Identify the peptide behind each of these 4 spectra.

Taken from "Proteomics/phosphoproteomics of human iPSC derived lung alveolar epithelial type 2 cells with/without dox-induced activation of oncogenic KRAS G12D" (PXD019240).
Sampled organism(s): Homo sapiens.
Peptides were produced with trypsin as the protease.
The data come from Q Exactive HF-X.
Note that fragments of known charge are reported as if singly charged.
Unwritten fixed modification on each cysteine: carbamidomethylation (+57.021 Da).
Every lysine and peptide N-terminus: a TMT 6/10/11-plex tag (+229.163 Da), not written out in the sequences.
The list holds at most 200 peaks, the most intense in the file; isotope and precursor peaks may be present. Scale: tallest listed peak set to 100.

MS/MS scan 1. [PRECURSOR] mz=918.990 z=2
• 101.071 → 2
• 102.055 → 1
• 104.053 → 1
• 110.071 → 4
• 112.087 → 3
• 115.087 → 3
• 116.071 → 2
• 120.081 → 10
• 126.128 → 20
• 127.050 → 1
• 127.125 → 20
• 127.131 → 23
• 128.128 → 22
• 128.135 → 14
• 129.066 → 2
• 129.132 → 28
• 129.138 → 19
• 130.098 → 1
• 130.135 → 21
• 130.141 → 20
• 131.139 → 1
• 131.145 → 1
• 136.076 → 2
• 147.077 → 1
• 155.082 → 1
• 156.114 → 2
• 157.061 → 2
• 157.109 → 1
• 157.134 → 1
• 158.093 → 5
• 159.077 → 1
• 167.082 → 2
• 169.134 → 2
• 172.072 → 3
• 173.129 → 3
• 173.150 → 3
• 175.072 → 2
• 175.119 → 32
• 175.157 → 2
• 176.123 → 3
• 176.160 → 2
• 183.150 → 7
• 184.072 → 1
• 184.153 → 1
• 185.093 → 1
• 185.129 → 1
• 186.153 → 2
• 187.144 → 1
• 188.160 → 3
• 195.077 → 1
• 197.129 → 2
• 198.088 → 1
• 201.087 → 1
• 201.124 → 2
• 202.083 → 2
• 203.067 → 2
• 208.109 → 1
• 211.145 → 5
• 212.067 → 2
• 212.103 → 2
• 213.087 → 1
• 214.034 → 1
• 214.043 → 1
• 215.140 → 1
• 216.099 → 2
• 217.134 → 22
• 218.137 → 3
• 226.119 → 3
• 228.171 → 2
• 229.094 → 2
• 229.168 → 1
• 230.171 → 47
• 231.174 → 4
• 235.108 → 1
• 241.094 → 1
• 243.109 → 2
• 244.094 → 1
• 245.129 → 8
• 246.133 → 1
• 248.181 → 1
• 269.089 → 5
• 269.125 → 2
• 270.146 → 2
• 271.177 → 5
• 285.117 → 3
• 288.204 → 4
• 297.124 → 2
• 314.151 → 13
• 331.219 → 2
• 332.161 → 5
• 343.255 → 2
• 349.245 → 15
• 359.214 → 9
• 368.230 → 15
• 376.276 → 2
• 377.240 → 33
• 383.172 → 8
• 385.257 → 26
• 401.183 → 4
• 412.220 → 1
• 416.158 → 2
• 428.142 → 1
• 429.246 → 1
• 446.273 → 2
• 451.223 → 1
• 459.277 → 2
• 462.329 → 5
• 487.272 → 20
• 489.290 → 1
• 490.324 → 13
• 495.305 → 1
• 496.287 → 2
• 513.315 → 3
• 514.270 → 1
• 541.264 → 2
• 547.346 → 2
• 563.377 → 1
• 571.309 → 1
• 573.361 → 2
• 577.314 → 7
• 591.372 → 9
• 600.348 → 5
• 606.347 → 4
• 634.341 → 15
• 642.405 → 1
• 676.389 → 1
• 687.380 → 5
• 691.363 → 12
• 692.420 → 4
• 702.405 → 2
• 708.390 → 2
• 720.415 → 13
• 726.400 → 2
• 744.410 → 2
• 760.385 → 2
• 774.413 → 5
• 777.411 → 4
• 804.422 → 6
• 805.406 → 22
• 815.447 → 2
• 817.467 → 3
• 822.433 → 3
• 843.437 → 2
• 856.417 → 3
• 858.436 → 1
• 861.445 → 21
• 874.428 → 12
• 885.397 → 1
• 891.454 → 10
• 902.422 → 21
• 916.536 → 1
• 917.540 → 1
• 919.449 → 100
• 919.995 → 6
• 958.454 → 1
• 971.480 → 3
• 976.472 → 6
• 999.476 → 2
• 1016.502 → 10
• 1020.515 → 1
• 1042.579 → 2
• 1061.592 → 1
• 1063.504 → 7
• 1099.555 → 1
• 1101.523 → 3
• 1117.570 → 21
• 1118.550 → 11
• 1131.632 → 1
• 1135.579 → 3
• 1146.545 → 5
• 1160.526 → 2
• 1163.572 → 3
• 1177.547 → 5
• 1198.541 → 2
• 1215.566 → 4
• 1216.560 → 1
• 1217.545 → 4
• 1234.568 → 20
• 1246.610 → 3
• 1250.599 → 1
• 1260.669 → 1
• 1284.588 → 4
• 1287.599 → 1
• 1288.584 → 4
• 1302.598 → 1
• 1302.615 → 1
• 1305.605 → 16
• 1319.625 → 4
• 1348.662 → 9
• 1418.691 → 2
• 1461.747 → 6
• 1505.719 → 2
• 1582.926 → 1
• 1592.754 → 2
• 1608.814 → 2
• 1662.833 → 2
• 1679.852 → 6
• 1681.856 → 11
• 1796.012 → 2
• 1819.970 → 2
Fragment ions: 175.119 [y1], 288.204 [y2], 446.273 [y4], 577.314 [y5], 1020.515 [y10], 1117.570 [y11], 1246.610 [y12], 377.240 [b1], 490.324 [b2], 591.372 [b3], 720.415 [b4], 817.467 [b5], 916.536 [b6], 1131.632 [b9], 1260.669 [b10], 157.109 [y1-H2O], 158.093 [y1-NH3], 271.177 [y2-NH3], 429.246 [y4-NH3], 1099.555 [y11-H2O], 573.361 [b3-H2O], 702.405 [b4-H2O], 1042.579 [b8-H2O], 349.245 [a1], 462.329 [a2], 563.377 [a3], 692.420 [a4], 198.088 [SGA-H2O internal], 216.099 [SGA internal], 412.220 [PVSGA internal], 541.264 [PVSGAE internal], 102.055 [immonium E], 104.053 [immonium M], 112.087 [immonium R-NH3], 120.081 [immonium F], 230.171 [intact tag], 126.128 [tag reporter], 127.125 [tag reporter], 127.131 [tag reporter], 128.128 [tag reporter], 128.135 [tag reporter], 129.132 [tag reporter], 129.138 [tag reporter], 130.135 [tag reporter], 130.141 [tag reporter], 131.139 [tag reporter], 131.145 [tag reporter], 176.123 [y1 M+1], 231.174 [intact tag M+1]
Ranking:
#1 FITEPVSGAEMGTLR (near certain, 99%)

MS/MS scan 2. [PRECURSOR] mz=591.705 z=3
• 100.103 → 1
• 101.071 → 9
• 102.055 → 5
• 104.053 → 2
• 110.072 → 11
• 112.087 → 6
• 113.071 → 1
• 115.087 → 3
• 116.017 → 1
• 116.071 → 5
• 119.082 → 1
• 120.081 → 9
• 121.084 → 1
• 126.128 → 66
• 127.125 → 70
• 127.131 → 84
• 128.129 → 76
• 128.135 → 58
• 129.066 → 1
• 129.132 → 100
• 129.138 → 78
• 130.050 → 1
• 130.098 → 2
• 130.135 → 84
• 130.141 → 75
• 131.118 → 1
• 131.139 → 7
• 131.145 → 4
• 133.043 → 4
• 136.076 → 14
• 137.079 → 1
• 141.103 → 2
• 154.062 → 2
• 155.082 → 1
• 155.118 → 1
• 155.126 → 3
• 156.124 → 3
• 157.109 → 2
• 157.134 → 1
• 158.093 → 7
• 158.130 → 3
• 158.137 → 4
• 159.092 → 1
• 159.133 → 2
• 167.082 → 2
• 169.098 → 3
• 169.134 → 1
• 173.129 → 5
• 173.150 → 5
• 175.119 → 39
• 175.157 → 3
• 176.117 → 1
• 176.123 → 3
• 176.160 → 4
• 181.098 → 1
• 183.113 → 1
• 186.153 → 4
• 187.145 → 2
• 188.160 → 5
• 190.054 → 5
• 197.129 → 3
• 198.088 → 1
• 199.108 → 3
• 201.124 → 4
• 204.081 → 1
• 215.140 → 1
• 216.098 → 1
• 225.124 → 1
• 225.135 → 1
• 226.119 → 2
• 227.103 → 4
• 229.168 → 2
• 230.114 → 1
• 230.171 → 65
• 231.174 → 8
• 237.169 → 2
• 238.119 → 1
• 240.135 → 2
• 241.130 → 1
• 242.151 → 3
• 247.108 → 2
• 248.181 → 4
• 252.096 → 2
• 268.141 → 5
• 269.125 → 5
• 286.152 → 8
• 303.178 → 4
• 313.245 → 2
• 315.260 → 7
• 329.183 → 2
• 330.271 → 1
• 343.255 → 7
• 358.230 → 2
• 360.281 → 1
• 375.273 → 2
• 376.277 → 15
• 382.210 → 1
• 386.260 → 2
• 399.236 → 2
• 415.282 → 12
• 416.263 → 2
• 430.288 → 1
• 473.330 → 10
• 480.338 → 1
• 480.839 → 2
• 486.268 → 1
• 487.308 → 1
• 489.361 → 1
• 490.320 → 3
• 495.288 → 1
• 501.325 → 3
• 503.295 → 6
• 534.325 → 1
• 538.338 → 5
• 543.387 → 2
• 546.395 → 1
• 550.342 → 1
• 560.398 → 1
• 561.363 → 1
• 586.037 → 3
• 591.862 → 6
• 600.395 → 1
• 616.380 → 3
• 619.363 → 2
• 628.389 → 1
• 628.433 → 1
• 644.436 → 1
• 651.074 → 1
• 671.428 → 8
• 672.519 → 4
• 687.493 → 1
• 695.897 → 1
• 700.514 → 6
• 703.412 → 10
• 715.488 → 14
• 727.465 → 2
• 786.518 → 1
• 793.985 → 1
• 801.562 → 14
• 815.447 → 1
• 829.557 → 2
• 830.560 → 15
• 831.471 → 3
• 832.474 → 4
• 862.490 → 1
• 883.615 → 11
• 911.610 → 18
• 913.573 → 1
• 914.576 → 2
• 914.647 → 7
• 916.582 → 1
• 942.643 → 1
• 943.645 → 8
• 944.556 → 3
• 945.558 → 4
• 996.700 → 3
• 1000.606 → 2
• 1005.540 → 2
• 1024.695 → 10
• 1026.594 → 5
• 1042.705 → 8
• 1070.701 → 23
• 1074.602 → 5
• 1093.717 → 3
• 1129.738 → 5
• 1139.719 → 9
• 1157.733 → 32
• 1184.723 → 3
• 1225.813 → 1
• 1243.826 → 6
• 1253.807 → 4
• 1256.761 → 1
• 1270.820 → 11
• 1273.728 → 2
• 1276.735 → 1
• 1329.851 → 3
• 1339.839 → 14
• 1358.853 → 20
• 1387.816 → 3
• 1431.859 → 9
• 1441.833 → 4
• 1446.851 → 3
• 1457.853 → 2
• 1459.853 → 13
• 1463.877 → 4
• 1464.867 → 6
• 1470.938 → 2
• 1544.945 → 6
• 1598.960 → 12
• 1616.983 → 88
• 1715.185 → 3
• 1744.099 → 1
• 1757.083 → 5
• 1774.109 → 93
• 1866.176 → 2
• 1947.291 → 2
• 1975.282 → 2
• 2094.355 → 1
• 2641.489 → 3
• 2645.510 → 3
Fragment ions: 175.119 [y1], 303.178 [y2], 416.263 [y3], 503.295 [y4], 616.380 [y5], 703.412 [y6], 831.471 [y7], 944.556 [y8], 343.255 [b1], 700.514 [b2], 829.557 [b3], 415.282 [b3++], 942.643 [b4], 1070.701 [b5], 1157.733 [b6], 1270.820 [b7], 1470.938 [b9], 157.109 [y1-H2O], 158.093 [y1-NH3], 286.152 [y2-NH3], 399.236 [y3-NH3], 486.268 [y4-NH3], 1139.719 [b6-H2O], 1339.839 [b8-H2O], 315.260 [a1], 672.519 [a2], 801.562 [a3], 914.647 [a4], 1042.705 [a5], 1129.738 [a6], 329.183 [LQS internal], 600.395 [KEL internal], 101.071 [immonium Q], 102.055 [immonium E], 112.087 [immonium R-NH3], 230.171 [intact tag], 126.128 [tag reporter], 127.125 [tag reporter], 127.131 [tag reporter], 128.129 [tag reporter], 128.135 [tag reporter], 129.132 [tag reporter], 129.138 [tag reporter], 130.135 [tag reporter], 130.141 [tag reporter], 131.139 [tag reporter], 131.145 [tag reporter], 176.123 [y1 M+1], 231.174 [intact tag M+1]
Ranking:
#1 LKELQSLSLQR (near certain, 99%)

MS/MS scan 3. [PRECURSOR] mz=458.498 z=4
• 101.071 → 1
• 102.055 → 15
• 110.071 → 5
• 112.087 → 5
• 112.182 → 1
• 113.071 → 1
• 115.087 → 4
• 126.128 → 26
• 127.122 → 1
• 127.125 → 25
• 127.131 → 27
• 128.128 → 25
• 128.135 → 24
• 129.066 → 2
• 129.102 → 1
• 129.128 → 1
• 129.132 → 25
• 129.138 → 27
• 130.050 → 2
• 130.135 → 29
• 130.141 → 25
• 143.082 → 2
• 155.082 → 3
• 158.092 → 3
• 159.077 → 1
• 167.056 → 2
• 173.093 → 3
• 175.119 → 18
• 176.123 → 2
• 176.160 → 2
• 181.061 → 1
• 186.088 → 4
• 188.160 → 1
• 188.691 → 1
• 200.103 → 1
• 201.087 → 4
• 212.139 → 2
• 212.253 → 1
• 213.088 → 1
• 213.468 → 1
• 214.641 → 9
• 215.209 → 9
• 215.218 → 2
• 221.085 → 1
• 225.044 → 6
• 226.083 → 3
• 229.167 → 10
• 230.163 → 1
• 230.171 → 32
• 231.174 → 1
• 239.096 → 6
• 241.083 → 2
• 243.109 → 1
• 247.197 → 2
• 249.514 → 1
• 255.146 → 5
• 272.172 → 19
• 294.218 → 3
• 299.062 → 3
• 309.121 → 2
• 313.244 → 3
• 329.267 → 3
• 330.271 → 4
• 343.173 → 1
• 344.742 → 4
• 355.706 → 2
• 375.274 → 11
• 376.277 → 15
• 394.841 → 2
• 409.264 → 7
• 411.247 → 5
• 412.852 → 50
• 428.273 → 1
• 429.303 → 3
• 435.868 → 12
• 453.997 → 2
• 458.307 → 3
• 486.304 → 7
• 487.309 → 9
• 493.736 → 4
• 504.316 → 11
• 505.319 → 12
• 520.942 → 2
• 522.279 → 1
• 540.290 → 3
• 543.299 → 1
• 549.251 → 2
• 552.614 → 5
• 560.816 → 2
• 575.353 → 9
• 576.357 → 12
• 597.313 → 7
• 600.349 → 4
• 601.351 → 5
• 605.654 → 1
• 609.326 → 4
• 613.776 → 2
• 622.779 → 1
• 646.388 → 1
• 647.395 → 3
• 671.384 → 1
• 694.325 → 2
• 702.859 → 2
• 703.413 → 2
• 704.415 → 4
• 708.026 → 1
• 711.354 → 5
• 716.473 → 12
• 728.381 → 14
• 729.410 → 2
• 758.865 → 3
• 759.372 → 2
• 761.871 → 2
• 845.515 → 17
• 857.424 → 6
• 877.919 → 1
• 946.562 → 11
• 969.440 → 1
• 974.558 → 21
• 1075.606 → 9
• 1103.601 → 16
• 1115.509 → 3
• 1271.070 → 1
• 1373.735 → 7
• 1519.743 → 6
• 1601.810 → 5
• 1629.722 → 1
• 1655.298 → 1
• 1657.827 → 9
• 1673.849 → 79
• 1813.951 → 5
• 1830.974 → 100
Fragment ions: 175.119 [y1], 272.172 [y2], 428.273 [y3], 214.641 [y3++], 728.381 [y6], 857.424 [y7], 493.736 [y8++], 1115.509 [y9], 622.779 [y10++], 294.218 [b1++], 716.473 [b2], 845.515 [b3], 974.558 [b4], 1103.601 [b5], 609.326 [b6++], 158.092 [y1-NH3], 255.146 [y2-NH3], 411.247 [y3-NH3], 540.290 [y4-NH3], 597.313 [y5-NH3], 711.354 [y6-NH3], 969.440 [y8-NH3], 549.251 [y9-H2O++], 613.776 [y10-H2O++], 543.299 [b5-H2O++], 946.562 [a4], 1075.606 [a5], 453.997 [p-H2O++++], 1830.974 [p], 343.173 [GER internal], 102.055 [immonium E], 112.087 [immonium R-NH3], 230.171 [intact tag], 126.128 [tag reporter], 127.122 [tag reporter], 127.125 [tag reporter], 127.131 [tag reporter], 128.128 [tag reporter], 128.135 [tag reporter], 129.128 [tag reporter], 129.132 [tag reporter], 129.138 [tag reporter], 130.135 [tag reporter], 130.141 [tag reporter], 176.123 [y1 M+1], 231.174 [intact tag M+1]
Ranking:
#1 KEEEENGERPR (near certain, 99%)

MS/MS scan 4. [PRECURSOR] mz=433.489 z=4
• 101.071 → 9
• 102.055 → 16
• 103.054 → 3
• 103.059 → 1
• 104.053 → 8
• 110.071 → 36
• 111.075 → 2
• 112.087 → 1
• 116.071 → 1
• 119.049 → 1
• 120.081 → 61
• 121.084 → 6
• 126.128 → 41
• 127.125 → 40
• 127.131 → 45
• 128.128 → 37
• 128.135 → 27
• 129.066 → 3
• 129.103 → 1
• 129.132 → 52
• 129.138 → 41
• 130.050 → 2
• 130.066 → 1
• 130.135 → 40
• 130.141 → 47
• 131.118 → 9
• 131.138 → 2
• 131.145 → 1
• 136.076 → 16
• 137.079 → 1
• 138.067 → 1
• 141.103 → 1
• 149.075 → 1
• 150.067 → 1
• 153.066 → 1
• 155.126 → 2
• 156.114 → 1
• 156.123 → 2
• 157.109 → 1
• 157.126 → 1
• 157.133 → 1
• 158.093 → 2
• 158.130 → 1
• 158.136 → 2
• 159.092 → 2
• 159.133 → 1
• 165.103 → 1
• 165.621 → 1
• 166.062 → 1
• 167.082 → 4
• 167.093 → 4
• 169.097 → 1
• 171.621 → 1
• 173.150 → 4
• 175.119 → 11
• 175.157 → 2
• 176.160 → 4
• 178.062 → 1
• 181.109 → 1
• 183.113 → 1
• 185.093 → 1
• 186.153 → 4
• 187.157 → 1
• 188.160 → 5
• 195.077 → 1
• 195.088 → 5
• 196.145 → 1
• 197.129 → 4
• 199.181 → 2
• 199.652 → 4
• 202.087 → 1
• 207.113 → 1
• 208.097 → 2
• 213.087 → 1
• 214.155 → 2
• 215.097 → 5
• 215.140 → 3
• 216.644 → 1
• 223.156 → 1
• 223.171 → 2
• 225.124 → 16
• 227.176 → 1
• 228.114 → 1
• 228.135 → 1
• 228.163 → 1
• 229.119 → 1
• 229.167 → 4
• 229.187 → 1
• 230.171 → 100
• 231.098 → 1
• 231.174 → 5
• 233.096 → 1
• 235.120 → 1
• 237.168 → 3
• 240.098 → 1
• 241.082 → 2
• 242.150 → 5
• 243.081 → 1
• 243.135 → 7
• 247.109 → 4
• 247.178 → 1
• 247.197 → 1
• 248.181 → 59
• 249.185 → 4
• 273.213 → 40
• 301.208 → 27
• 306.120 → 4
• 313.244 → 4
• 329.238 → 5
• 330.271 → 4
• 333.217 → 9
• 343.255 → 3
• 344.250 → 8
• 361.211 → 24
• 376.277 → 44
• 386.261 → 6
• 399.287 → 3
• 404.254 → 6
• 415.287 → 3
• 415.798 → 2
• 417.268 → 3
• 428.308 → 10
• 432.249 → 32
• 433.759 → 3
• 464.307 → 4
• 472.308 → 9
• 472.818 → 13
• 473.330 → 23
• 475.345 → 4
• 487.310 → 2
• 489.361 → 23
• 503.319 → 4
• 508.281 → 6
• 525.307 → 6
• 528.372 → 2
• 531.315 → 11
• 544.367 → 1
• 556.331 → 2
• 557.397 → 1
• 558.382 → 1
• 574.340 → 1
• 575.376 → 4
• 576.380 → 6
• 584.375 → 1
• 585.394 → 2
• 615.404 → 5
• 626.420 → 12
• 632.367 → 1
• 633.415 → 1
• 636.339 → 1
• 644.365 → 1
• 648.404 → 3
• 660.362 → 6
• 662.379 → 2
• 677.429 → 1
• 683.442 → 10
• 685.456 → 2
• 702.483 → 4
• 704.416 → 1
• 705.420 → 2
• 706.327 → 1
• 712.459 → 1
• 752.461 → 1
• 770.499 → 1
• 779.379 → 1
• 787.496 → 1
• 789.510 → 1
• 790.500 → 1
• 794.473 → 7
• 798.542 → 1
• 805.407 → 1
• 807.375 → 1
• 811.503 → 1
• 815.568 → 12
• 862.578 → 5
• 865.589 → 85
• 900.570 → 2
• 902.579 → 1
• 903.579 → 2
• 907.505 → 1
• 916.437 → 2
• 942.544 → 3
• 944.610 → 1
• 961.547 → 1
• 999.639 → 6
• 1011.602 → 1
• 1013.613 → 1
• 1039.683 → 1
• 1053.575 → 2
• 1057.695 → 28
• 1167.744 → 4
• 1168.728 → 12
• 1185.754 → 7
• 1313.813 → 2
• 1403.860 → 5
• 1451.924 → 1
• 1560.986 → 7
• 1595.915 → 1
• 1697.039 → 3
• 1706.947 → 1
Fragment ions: 376.277 [y1], 489.361 [y2], 626.420 [y3], 683.442 [y4], 811.503 [y5], 942.544 [y6], 301.208 [b1], 531.315 [b3], 660.362 [b4], 794.473 [y5-NH3], 1053.575 [y7-H2O], 273.213 [a1], 404.254 [a2], 503.319 [a3], 632.367 [a4], 101.071 [immonium Q], 102.055 [immonium E], 104.053 [immonium M], 110.071 [immonium H], 230.171 [intact tag], 126.128 [tag reporter], 127.125 [tag reporter], 127.131 [tag reporter], 128.128 [tag reporter], 128.135 [tag reporter], 129.132 [tag reporter], 129.138 [tag reporter], 130.135 [tag reporter], 130.141 [tag reporter], 131.138 [tag reporter], 131.145 [tag reporter], 103.059 [immonium E M+1], 111.075 [immonium H M+1], 231.174 [intact tag M+1]
Ranking:
#1 AMVEEMQGHLK (near certain, 99%)